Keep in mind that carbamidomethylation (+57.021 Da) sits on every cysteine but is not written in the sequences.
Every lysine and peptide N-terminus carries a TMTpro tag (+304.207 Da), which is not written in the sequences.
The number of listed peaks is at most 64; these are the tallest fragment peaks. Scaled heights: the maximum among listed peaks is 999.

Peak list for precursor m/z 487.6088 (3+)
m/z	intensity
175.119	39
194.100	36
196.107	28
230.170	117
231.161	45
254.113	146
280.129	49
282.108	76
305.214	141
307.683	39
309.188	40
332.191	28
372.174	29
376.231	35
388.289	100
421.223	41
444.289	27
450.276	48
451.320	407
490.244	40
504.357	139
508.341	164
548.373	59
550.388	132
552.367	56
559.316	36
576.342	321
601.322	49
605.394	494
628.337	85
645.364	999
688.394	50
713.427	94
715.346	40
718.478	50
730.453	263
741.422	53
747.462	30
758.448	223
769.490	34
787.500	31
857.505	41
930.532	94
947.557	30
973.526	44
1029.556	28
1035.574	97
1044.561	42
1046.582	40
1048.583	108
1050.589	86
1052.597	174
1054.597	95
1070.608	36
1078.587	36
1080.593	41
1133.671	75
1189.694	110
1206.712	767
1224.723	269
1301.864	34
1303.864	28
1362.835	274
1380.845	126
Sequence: RDS[Phospho]LPGK
Certainty: 99%
Lower-ranked matches: none close
Modifications: phosphorylation on S3
Monoisotopic mass: 1459.8045 Da
Precursor mass error: +0.0 ppm
Bond coverage: 6 of 6
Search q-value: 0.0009
From protein: Kinesin-associated protein 3 (Kifap3, P70188)
Protein's organism: Mus musculus
Measured neutral mass: 1459.805 Da
Peak identities:
231.161 → b1²⁺
305.214 → intact tag
372.174 → b3²⁺
451.320 → y1
508.341 → y2
559.316 → b2-NH3
576.342 → b2
605.394 → y3
645.364 → b3-H3PO4
715.346 → a3
718.478 → y4
758.448 → b4-H3PO4
787.500 → y5-H3PO4

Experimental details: Sample: Mus musculus. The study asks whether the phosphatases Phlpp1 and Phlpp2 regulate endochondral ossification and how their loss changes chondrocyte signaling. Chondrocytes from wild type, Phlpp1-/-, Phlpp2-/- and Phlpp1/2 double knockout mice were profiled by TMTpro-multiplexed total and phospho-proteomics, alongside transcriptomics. Digestion enzyme: trypsin. Instrument | Orbitrap Fusion Lumos.